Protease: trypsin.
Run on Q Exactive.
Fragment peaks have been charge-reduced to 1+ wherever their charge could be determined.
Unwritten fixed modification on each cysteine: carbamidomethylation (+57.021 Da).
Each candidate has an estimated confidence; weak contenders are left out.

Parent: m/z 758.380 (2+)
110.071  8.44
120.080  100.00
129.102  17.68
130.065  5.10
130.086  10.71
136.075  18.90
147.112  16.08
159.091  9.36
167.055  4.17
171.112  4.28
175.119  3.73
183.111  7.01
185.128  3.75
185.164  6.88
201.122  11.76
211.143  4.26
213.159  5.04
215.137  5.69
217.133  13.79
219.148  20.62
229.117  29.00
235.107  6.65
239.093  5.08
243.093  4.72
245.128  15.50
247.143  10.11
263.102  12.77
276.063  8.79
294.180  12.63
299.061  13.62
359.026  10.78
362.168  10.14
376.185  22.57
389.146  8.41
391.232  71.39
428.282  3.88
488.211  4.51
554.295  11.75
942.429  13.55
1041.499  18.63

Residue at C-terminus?
Lysine [K].

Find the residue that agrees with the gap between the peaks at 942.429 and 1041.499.
The gap amounts to 99.070; the matching residue is valine (V) at residue mass 99.068.

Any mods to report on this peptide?
Yes, specifically deamidation on N7.

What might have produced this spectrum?
IDFVVCN(+0.98)LYPFK
ID confidence: confident
Competing matches: none in contention

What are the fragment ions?
Imm-F 120.080, y1-H2O 129.102, y1-NH3 130.086, Imm-Y 136.075, y1 147.112, a2 201.122, int PF-CO 217.133, int FV-CO 219.148, b2 229.117, int DF-CO 235.107, int PF 245.128, int FV 247.143, int DF 263.102, int CN(+0.98) 276.063, y2 294.180, int DFV 362.168, b3 376.185, int CN(+0.98)L 389.146, y3 391.232, y4 554.295, y7 942.429, y8 1041.499

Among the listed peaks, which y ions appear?
y1, y2, y3, y4, y7 and y8.

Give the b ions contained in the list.
b2 and b3.

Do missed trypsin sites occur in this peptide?
None.